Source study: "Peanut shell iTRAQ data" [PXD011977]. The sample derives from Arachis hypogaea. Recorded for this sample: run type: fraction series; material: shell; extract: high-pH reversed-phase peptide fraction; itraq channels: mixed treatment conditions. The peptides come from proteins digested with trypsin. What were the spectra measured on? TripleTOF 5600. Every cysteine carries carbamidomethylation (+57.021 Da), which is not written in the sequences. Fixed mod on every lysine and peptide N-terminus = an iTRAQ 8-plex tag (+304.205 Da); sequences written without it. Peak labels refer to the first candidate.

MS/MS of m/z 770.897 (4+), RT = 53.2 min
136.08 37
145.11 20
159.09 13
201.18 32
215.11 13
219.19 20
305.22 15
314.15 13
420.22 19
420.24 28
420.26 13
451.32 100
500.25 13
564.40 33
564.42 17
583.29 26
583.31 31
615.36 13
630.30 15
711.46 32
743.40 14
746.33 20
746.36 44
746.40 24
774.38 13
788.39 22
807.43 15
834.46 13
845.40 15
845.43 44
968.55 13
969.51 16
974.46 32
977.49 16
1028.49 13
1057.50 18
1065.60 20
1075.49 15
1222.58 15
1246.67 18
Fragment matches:
  451.32 y1+ +K
  564.40 y2+ +L
  711.46 y3+ +F
  968.55 y5+ +QE
  1246.67 y7+ +YD
  420.24 b1+ +D
  583.29 b2+ +Y
  746.36 b3+ +Y
  845.43 b4+ +V
  974.46 b5+ +E
  1222.58 b7+ +TF
  1065.60 y6-H2O+
  1057.50 b6-H2O+
  136.08 Imm-Y
Matches:
1) DYYVETFGTNVQIYDQEFLK | 99%
Modified residues: only the fixed ones; Chemical formula: C129[13C]14H210N30[15N]2O43; Calculated monoisotopic mass: 3079.5640 Da; Matched intensity: 51%; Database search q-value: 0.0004; From protein: Serine protease EDA2 (Ahy_A09g041871, A0A445BE09); Residues: 308-327; Taxon: Arachis hypogaea; Neutral mass: 3079.559 Da; Residues whose order the peaks leave open: T6-F7, G8-I13, Y14-D15, Q16-E17